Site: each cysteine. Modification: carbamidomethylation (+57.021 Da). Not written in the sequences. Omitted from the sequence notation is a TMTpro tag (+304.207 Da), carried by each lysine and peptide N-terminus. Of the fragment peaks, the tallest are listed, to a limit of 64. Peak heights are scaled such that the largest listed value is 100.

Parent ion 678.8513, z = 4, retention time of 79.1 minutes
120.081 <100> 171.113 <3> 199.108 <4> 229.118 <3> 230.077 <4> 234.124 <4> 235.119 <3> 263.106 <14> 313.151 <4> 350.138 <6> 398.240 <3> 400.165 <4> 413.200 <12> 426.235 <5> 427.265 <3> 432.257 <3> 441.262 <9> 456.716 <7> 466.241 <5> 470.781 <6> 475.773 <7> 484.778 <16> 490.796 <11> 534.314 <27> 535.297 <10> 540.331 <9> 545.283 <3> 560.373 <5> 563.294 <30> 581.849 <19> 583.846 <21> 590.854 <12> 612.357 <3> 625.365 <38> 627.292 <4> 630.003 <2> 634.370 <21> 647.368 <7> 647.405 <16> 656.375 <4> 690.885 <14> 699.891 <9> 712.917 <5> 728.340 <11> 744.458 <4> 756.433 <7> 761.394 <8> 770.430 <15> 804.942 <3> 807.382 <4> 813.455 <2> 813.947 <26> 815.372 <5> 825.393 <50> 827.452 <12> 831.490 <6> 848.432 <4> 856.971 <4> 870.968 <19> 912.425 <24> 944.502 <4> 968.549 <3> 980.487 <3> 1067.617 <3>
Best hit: AALPSHVVTMLDNFPTNLHPM(ox)S (confidence 70%); alternatively AALPSHVVTMLDNFPTNLHP(ox)MS (confidence 25%)
Localization is not certain.
From protein: Citrate synthase, mitochondrial (Cs, Q9CZU6); Position in protein: 145-166; Measured neutral mass: 2711.376 Da
Ions assigned for the first candidate:
350.138	y3
815.372	y7
912.425	y8
456.716	y8(2+)
560.373	b3
744.458	b5
441.262	b6(2+)
490.796	b7(2+)
540.331	b8(2+)
590.854	b9(2+)
656.375	b10(2+)
712.917	b11(2+)
770.430	b12(2+)
827.452	b13(2+)
848.432	y8-CH4SO
432.257	b6-H2O(2+)
581.849	b9-H2O(2+)
647.368	b10-H2O(2+)
313.151	int PTN
426.235	int PTNL
466.241	int TNLH
563.294	int PTNLH
120.081	immonium F

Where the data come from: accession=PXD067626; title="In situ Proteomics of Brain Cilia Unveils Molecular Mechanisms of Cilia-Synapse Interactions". Sample origin: Mus musculus. Sample conditions: extract: streptavidin-enriched biotinylated proteins; fraction: fraction 10. Cleaved with trypsin. Frag. method: HCD.